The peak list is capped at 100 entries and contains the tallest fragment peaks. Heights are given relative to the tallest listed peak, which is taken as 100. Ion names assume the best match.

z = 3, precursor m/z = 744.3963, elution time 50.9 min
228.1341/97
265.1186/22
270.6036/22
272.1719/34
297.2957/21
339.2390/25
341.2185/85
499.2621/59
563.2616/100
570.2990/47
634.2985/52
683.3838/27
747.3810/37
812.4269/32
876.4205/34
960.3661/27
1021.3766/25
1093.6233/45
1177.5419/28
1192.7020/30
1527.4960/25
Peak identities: 272.1719 y2, 563.2616 y5, 634.2985 y6, 747.3810 y7, 876.4205 y8, 228.1341 b2, 341.2185 b3, 1093.6233 b11, 1192.7020 b12, 499.2621 y5-64, 570.2990 y6-64, 683.3838 y7-64, 812.4269 y8-64
Best match: LNLISGEVPVAVYELAGSM[Oxidation]PR
Certainty: fairly high
Modified residues: oxidation on M19; Mass error: +0.1 ppm; Share of listed intensity explained: 78%; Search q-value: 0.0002; Protein match: YfhO family protein (CT2205, Q8KAF7); Taxon: Chlorobaculum tepidum; Neutral mass: 2230.167 Da

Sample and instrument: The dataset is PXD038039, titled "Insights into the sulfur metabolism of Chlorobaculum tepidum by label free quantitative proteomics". Organism of origin: Chlorobaculum tepidum TLS. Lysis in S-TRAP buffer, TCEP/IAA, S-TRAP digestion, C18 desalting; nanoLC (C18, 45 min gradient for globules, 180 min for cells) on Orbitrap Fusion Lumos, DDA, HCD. The sample: material: extracellular sulfur globules; time: 40 hours post incubation. Enzyme: trypsin. Method used for fragmentation: HCD.